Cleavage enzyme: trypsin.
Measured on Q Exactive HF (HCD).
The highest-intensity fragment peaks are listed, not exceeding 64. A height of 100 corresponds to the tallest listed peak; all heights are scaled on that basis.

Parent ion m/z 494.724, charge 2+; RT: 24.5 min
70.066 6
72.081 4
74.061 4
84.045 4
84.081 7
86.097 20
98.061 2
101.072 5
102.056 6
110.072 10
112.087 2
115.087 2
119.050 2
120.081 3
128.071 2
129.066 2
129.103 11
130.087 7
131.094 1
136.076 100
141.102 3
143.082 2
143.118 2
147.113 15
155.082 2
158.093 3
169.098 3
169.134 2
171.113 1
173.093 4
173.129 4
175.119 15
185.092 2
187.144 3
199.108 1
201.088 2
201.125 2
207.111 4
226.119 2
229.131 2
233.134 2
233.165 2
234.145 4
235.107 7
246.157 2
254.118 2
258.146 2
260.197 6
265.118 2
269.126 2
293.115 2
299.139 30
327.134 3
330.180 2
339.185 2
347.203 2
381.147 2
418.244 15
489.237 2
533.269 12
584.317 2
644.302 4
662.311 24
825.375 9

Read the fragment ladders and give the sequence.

The precursor m/z of 494.724 at charge 2+ translates to a neutral mass of 987.433 Da.

Stepping through the y ions from the C-terminus, beginning from water plus a proton (19.018):
y1 175.119: +156.101 = R
y2 246.157: +71.038 = A
y3 347.203: +101.046 = T
y4 418.244: +71.041 = A
y5 533.269: +115.025 = D
y6 662.311: +129.042 = E
y7 825.375: +163.064 = Y
Final y -> MH+: 163.07 = Y

Matched to YYEDATAR, 987.430 Da calc.

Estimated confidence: near certain
Fragment matches:
* 74.061 = T immonium
* 84.045 = E-H2O immonium
* 102.056 = E immonium
* 112.087 = R-NH3 immonium
* 136.076 = Y immonium
* 155.082 = int. AT-H2O
* 158.093 = y1-NH3
* 173.093 = int. AT
* 175.119 = y1
* 229.131 = y2-NH3
* 246.157 = y2
* 265.118 = int. YE-CO
* 293.115 = int. YE
* 299.139 = a2
* 327.134 = b2
* 330.180 = y3-NH3
* 347.203 = y3
* 418.244 = y4
* 533.269 = y5
* 644.302 = y6-H2O
* 662.311 = y6
* 825.375 = y7